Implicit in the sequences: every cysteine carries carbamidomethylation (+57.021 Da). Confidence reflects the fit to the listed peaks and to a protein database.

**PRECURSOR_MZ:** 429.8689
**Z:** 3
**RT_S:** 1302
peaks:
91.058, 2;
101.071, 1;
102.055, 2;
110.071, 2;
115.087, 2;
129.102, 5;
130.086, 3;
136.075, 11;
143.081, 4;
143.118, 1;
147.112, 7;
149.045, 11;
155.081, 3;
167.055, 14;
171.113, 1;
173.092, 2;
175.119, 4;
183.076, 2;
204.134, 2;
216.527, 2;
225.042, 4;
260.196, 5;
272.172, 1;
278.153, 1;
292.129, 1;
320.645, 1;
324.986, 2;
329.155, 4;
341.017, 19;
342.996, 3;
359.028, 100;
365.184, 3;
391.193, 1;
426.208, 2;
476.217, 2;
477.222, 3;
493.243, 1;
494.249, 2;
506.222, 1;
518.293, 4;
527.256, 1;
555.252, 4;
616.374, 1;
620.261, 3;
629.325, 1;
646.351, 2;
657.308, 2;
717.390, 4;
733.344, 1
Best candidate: RGDPELNDTDR, probability 90%
Modifications: none | Mass error: -0.2 ppm | Intensity explained: 9% | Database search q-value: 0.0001 | Source protein: Lactase/phlorizin hydrolase (Lct, F8VPT3) | Location: 1759-1769 | Precursor neutral mass: 1286.585 Da
Fragment matches: b(3) (329.155), b(5) (555.252), y(1) (175.119), y(5) (620.261), b(4) (426.208), imm. E (102.055), y(4) (506.222), y(3) (391.193), a(5) (527.256), y(6) (733.344)

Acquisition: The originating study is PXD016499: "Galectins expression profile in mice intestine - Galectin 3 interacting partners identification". Taxonomy: Mus musculus. Recorded for this sample: strain: C57BL/6; material: jejunum enterocytes. The protein sample was treated with trypsin for digestion. Precursors were fragmented using HCD.